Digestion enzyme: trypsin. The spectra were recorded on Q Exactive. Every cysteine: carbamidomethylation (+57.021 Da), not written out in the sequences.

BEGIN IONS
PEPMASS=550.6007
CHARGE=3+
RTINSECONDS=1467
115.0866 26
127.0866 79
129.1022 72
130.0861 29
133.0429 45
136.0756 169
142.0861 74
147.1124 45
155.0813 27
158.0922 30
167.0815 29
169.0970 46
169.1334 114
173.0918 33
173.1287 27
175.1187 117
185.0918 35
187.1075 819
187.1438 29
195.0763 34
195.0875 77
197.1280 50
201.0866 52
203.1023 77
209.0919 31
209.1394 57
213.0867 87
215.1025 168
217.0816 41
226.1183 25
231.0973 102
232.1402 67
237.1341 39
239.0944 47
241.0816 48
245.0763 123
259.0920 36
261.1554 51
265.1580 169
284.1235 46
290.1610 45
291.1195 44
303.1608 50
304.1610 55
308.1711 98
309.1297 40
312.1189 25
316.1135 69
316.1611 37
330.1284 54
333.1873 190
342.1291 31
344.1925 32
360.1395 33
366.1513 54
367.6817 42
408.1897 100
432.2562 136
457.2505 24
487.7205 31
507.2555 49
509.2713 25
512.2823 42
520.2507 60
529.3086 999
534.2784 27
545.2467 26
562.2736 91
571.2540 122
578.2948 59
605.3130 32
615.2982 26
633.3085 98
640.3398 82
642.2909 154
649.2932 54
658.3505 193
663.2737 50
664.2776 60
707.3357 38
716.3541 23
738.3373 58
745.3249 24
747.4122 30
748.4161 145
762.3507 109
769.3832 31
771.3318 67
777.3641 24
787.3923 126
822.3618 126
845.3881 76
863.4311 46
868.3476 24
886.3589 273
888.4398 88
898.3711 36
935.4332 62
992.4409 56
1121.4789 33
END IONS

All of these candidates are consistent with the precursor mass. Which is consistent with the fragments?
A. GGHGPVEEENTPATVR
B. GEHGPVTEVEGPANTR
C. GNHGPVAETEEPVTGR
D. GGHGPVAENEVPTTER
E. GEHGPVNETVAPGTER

C, which is GNHGPVAETEEPVTGR. b and y ions with a match: 3 for A, 2 for B, 17 for C, 4 for D and 3 for E.

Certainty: high
Fragment matches: [(158.0922, "y1-NH3+"), (175.1187, "y1+"), (232.1402, "y2+"), (265.1580, "y5++"), (291.1195, "b3-H2O+"), (309.1297, "b3+"), (316.1611, "y3-NH3+"), (333.1873, "y3+"), (342.1291, "internal ETE-H2O"), (360.1395, "internal ETE"), (366.1513, "b4+"), (432.2562, "y4+"), (487.7205, "b10-H2O++"), (512.2823, "y5-NH3+"), (529.3086, "y5+"), (534.2784, "a6+"), (545.2467, "b6-NH3+"), (562.2736, "b6+"), (605.3130, "a7+"), (615.2982, "b7-H2O+"), (633.3085, "b7+"), (640.3398, "y6-H2O+"), (658.3505, "y6+"), (738.3373, "b15++"), (745.3249, "b8-NH3+"), (762.3507, "b8+"), (769.3832, "y7-H2O+"), (787.3923, "y7+"), (845.3881, "b9-H2O+"), (888.4398, "y8+"), (992.4409, "b10+"), (1121.4789, "b11+")]